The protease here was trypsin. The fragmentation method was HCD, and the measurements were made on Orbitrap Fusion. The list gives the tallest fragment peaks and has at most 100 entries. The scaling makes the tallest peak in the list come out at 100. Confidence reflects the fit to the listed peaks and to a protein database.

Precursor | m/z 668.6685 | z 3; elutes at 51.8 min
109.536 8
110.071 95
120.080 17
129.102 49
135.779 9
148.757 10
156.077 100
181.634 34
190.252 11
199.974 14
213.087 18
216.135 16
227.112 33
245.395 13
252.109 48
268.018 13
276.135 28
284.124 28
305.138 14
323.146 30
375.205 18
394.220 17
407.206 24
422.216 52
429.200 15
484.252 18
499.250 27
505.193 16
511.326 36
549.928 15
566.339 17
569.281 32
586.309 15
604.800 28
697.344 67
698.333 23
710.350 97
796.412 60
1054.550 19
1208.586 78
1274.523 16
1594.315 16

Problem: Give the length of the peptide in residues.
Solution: A total of 19 residues.

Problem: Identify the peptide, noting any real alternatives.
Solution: HNAVFQVPDASKPEGTVAH [99%]

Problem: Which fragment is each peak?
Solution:
110.071 imm H
120.080 imm F
156.077 y1
213.087 internal PD
216.135 internal SK
227.112 y2
252.109 b2
276.135 b5-H2O²⁺
284.124 internal PDA
305.138 b3-H2O
323.146 b3
375.205 internal VFQ
394.220 a4
422.216 b4
484.252 y5
499.250 internal PDASK
569.281 b5
604.800 y12²⁺
697.344 b6
710.350 y7
796.412 b7
1208.586 y12

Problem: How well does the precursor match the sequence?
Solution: Theory gives m/z 668.6693; the error is then -1.2 ppm.